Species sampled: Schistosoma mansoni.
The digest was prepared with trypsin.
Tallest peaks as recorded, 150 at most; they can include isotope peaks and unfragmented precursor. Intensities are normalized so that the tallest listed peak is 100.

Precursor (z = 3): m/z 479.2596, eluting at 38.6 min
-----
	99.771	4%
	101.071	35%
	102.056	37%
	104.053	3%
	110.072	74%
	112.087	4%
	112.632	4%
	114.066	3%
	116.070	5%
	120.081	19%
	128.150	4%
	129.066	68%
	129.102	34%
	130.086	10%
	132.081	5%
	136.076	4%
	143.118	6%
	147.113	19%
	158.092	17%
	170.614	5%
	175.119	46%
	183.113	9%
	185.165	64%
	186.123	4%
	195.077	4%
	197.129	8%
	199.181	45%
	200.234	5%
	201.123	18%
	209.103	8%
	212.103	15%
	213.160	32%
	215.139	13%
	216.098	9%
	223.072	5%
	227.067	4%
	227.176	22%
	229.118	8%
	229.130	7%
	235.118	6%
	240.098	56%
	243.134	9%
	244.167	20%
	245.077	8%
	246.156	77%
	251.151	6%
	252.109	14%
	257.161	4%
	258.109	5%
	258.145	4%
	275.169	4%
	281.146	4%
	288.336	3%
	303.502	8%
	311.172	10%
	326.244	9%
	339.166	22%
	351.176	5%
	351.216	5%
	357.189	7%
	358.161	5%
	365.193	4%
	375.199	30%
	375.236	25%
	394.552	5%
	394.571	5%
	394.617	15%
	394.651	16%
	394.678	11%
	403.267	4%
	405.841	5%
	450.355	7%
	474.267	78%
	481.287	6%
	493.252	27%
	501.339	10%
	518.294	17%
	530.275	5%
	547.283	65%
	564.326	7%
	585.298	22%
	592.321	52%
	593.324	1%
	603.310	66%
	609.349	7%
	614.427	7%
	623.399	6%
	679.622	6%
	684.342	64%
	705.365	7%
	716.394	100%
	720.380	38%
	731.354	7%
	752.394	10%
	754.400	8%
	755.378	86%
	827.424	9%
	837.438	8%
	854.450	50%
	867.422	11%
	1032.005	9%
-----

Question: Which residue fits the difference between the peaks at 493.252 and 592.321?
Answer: Gap: 99.069 | Match: valine (V) | Residue mass: 99.068

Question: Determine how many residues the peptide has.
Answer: Peptide length = 13 residues.

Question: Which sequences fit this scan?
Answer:
* GALHNVQLEVEAR: 0.99

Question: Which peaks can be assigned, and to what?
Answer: 101.071 a2, 102.056 immonium E, 110.072 immonium H, 112.087 immonium R-NH3, 129.066 b2, 158.092 y1-NH3, 175.119 y1, 229.130 y2-NH3, 246.156 y2, 351.176 internal HNV, 357.189 y3-H2O, 358.161 internal EVE, 365.193 internal LHN, 375.199 y3, 474.267 y4, 493.252 b5, 564.326 a6, 585.298 y5-H2O, 592.321 b6, 593.324 b6 isotope, 603.310 y5, 716.394 y6, 720.380 b7, 827.424 y7-NH3

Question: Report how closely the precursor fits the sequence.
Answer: Against the calculated m/z of 479.2599, the error is -0.7 ppm.

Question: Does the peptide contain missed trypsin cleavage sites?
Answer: No missed cleavages.

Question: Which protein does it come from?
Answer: Trafficking protein particle complex subunit (G4VMI7), residues 135 to 147.